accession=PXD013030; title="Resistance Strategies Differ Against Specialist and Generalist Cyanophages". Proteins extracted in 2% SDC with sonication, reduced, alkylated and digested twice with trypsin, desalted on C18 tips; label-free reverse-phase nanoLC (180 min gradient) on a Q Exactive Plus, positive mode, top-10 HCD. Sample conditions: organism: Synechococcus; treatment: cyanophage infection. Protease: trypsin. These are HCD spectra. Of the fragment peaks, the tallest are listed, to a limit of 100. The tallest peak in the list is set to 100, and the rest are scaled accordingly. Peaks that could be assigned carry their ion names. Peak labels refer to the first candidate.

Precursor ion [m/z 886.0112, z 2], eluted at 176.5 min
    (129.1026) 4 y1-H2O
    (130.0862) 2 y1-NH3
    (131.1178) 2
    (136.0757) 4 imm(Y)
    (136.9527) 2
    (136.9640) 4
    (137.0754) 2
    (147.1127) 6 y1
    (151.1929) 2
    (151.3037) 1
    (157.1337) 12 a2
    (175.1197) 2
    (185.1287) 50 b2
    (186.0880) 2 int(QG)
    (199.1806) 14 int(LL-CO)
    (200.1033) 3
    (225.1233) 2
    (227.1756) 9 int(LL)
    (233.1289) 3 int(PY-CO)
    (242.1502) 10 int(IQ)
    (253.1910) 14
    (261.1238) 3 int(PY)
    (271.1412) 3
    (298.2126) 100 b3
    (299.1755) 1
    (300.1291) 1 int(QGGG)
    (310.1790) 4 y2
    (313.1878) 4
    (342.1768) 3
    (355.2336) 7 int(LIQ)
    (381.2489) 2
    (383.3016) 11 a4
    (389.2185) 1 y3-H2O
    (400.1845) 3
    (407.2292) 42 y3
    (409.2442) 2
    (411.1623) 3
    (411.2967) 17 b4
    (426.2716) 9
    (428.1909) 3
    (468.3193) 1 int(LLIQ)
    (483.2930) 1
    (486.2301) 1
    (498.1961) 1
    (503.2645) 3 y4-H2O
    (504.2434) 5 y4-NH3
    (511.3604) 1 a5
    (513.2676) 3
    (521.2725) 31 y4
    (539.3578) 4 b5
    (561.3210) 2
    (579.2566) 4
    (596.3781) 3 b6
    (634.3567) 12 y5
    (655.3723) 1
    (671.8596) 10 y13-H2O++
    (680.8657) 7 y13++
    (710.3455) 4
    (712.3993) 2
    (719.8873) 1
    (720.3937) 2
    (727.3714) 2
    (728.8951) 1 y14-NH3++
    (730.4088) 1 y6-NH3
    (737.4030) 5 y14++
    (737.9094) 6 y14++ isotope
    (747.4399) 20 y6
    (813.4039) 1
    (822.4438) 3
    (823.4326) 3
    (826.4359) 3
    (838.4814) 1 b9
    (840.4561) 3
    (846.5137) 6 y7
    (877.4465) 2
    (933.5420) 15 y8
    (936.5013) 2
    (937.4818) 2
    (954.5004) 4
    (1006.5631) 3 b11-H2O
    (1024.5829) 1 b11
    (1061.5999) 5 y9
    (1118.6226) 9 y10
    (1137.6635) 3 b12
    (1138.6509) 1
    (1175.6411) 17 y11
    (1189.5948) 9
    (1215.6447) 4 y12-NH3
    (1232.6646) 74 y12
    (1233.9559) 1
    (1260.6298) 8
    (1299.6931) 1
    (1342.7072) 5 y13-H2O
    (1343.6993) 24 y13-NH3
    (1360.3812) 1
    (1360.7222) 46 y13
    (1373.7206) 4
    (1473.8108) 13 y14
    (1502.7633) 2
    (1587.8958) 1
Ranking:
* ALLIQGGGQSVLLNPYK (very strong, 99%)
Modifications: none; Chemical formula: C81H135N21O23; Monoisotopic mass: 1770.0040 Da; Precursor error: +2.2 ppm; Intensity explained: 81%; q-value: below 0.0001; Measured neutral mass: 1770.008 Da; Stretches of unproven order: A1-L2